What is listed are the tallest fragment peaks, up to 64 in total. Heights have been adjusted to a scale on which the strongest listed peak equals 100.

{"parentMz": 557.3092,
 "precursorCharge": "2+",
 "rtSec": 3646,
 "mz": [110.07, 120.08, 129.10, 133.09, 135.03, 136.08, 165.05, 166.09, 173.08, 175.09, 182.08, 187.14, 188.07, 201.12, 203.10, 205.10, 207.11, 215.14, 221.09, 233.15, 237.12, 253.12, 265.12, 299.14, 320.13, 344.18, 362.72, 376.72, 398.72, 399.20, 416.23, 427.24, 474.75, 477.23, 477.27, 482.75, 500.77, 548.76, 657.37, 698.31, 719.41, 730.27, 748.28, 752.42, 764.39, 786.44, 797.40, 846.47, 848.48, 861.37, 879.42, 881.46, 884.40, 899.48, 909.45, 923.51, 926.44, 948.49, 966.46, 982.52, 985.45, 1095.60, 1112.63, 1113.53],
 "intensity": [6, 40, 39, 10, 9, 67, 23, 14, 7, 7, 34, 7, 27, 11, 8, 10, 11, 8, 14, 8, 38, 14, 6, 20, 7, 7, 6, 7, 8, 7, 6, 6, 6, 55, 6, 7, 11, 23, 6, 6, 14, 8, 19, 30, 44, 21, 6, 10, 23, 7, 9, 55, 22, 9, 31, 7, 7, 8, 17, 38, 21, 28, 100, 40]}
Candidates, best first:
1. LTMRLHETL, probability 0.99
Modifications: none
Theoretical neutral mass: 1112.6012 Da
Share of listed intensity explained: 16%
Backbone bonds with an ion: 5 of 8
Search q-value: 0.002
Protein: Nuclear mitotic apparatus protein 1 (NUMA1, Q14980)
Protein positions: 288-296
Species: Homo sapiens
Observed mass: 1112.604 Da
Peak assignments:
110.07 immonium H
187.14 a2
215.14 b2
233.15 y2
344.18 y3-H2O
376.72 b6(2+)
482.75 b8-H2O(2+)
500.77 y8(2+)
752.42 b6
881.46 b7
899.48 y7
982.52 b8

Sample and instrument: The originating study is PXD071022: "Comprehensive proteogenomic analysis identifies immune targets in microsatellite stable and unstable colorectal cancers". Organism: Homo sapiens. The spectra come from peptides that were not subjected to protease digestion. The peptides were measured on Orbitrap Ascend.